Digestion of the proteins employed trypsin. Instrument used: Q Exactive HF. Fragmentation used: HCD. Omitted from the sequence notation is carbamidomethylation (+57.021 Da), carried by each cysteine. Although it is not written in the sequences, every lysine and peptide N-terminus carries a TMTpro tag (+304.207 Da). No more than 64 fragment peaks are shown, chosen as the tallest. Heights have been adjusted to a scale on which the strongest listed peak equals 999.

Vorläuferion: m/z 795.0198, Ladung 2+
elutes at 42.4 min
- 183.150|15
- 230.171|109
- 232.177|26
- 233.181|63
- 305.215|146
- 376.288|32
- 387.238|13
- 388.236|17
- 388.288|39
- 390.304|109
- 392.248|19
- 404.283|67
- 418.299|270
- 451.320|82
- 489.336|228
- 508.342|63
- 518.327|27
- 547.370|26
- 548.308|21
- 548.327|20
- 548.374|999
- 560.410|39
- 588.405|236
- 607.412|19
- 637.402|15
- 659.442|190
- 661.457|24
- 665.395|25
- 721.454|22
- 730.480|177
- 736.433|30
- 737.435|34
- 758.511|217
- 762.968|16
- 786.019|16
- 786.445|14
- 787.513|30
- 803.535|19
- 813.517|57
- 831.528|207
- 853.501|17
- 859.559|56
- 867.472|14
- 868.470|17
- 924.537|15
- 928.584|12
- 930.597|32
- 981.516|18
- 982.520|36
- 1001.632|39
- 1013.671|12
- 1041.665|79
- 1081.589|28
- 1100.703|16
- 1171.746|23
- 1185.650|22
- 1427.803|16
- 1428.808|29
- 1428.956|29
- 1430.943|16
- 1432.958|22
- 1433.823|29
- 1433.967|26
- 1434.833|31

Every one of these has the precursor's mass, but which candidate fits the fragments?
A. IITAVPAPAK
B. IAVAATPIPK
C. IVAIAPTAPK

Answer: B
Matched fragment ions of the b and y series: 4 for A, 17 for B and 7 for C.

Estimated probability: 0.99
Peak identities: 548.37 [y2]; 418.30 [b1]; 588.41 [b3]; 489.34 [b2]; 758.51 [y4]; 831.53 [b6]; 659.44 [b4]; 730.48 [b5]; 305.22 [cleaved tag]; 390.30 [a1]; 451.32 [y1]; 1041.67 [b8]; 813.52 [b6-18]; 859.56 [y5]; 1001.63 [y7]; 560.41 [a3]; 930.60 [y6]; 661.46 [y3]; 1171.75 [y9]; 803.54 [a6]; 1100.70 [y8]; 786.02 [precursor-18^2]; 1013.67 [a8]; 928.58 [b7]